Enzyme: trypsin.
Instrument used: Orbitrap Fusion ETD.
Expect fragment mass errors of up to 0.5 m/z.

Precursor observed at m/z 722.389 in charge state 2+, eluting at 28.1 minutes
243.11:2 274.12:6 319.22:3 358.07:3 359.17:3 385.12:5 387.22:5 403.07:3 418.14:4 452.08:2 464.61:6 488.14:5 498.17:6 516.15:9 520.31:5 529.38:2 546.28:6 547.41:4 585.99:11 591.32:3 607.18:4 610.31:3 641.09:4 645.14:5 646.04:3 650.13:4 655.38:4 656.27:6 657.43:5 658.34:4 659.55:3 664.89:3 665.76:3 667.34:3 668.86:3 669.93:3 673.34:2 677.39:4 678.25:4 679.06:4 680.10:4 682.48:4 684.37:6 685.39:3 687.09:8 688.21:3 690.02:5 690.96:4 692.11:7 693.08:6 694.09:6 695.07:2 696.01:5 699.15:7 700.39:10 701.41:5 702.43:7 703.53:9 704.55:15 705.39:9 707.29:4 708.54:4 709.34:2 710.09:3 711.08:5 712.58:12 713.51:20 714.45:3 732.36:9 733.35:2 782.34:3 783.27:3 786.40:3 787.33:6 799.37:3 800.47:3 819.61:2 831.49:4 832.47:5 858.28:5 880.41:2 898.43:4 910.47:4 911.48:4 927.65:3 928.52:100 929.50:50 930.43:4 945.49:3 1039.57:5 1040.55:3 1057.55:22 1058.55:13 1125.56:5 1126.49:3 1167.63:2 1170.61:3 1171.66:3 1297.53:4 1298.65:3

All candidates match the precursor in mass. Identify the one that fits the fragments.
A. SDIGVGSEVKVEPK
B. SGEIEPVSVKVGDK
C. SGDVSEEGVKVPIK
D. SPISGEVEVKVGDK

B, i.e. SGEIEPVSVKVGDK.

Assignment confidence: very strong
Annotation:
274.12	b3+
319.22	y3+
387.22	b4+
418.14	y4+
498.17	b5-H2O+
516.15	b5+
546.28	y5+
585.99	y11++
713.51	precursor-H2O++
732.36	y7+
733.35	y7+ iso1
799.37	b8+
831.49	y8+
880.41	b9-H2O+
898.43	b9+
910.47	y9-H2O+
928.52	y9+
929.50	y9+ iso1
1039.57	y10-H2O+
1057.55	y10+
1058.55	y10+ iso1
1125.56	b11+
1126.49	b11+ iso1
1170.61	y11+
1171.66	y11+ iso1